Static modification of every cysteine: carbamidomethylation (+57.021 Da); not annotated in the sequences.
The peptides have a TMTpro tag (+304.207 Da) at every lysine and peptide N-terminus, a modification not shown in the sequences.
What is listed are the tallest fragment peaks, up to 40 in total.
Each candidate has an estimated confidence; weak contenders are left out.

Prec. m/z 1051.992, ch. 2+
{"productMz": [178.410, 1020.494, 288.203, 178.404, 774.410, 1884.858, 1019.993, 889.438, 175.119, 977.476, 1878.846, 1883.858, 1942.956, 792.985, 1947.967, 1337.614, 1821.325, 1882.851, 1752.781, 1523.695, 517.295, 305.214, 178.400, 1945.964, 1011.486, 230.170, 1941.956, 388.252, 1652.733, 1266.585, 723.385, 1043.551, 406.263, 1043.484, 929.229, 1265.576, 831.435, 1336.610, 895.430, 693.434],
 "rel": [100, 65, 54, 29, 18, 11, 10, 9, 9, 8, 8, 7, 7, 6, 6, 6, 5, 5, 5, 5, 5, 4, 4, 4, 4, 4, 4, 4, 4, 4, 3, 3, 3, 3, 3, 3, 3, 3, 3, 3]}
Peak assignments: 175.119 is y1, 288.203 is y2, 774.410 is y7, 889.438 is y8, 1336.610 is y13, 895.430 is b5, 517.295 is b2-CH4SO, 831.435 is b5-CH4SO, 1265.576 is b9-CH4SO, 1019.993 is precursor-CH4SO++, 1043.484 is precursor-NH3++, 305.214 is tag ion, 1266.585 is b9-CH4SO isotope
Top hit: M(+15.99)EWGAFGDDGSLNDIR (90%)
Modifications: oxidation on M1 | Chemical formula: C84[13C]7H136N22[15N]2O31S | Calculated mass: 2101.9700 Da | Share of listed intensity explained: 29% | Cleavages seen: 6 of 15 | Organism: Homo sapiens | Neutral mass: 2101.969 Da | Residues whose order the peaks leave open: M1-W3, G4-A5, F6-D8, G10-D14

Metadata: Species sampled: Homo sapiens. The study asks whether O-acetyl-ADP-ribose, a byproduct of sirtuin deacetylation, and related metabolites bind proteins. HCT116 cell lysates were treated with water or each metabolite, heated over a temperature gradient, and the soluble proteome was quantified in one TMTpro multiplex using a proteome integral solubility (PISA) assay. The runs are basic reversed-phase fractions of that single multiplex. Experimental condition: strain: HCT116; material: cell lysate; extract: soluble fraction after 48-58 °C heat gradient; multiplexed treatments: water control, O-acetyl-ADP-ribose, ADP-ribose, nicotinamide, NAD, AMP (1 mM each). Protease: trypsin. Fragmentation: HCD; instrument: Orbitrap Fusion Lumos.